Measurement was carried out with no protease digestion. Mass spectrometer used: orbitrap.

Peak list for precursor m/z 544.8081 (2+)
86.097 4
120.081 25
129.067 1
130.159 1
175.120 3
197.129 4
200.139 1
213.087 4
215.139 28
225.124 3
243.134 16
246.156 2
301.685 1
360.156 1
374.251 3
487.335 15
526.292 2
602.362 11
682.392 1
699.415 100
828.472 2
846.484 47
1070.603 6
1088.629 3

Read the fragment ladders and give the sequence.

Charge 2+ and m/z 544.8081 put the neutral mass of the precursor at 1087.602 Da.

y series, read from the C-terminus, starting from water plus a proton (19.018):
y1 175.120: +156.102 = R
y2 246.156: +71.036 = A
y3 374.251: +128.095 = K
y4 487.335: +113.084 = L/I
y5 602.362: +115.027 = D
y6 699.415: +97.053 = P
y7 846.484: +147.069 = F
Whole peptide (MH+) minus the last y ion: 242.12 = a mass that would fit E + L/I, or K + N

So far the sequence reads [242.12 Da]FPDLKAR, with masses in place of the unread parts. L stands for leucine or isoleucine, which have the same mass.

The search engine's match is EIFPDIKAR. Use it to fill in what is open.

- EI: calculated 242.127, observed 242.12
Total: 1087.603 Da calculated, 1087.602 Da from the precursor.

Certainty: 99%
Peaks accounted for: 175.120 -> y1 +R, 246.156 -> y2 +A, 374.251 -> y3 +K, 487.335 -> y4 +I, 602.362 -> y5 +D, 301.685 -> y5^2, 699.415 -> y6 +P, 846.484 -> y7 +F, 243.134 -> b2 +EI, 682.392 -> y6-NH3, 828.472 -> y7-H2O, 225.124 -> b2-H2O, 215.139 -> a2, 200.139 -> int(KA), 213.087 -> int(PD), 360.156 -> int(FPD), 86.097 -> immonium L/I, 120.081 -> immonium F